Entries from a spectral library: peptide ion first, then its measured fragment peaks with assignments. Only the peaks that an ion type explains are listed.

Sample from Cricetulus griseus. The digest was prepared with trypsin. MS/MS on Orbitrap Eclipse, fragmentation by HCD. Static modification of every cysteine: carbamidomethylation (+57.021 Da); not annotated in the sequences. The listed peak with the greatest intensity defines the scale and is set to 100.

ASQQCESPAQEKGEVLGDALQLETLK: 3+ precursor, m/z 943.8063
(216.098,7) "SQ internal" / (257.125,17) "QQ internal" / (260.198,7) "y2" / (269.125,14) "b3-H2O"
(287.136,9) "b3" / (290.081,7) "CE internal" / (297.156,9) "PAQ internal" / (344.157,7) "SQQ internal"
(361.245,16) "y3" / (377.113,6) "CES internal" / (415.195,18) "b4" / (426.199,8) "PAQE internal"
(490.288,17) "y4" / (575.226,12) "b5" / (603.373,14) "y5" / (704.267,8) "b6"
(714.404,6) "y6-NH3" / (731.431,23) "y6" / (765.831,7) "b14++" / (773.287,7) "b7-H2O"
(791.300,8) "b7" / (806.366,7) "b15-H2O++" / (807.461,20) "y15++" / (844.515,15) "y7"
(871.983,7) "y16++" / (915.552,25) "y8" / (927.503,6) "y17-NH3++" / (936.010,7) "y17++"
(937.802,6) "p-H2O+++" / (971.529,8) "y18++" / (1011.550,9) "y19-NH3++" / (1020.056,83) "y19++"
(1030.579,19) "y9" / (1055.065,9) "y20-NH3++" / (1063.572,63) "y20++" / (1087.601,100) "y10"
(1119.089,11) "y21-H2O++" / (1128.094,42) "y21++" / (1199.600,13) "y22-NH3++" / (1200.686,65) "y11"
(1208.109,81) "y22++" / (1263.133,11) "y23-H2O++" / (1263.627,36) "y23-NH3++" / (1272.139,27) "y23++"
(1299.753,19) "y12" / (1428.797,6) "y13" / (1485.817,29) "y14" / (1613.910,8) "y15"
P(correct): 0.99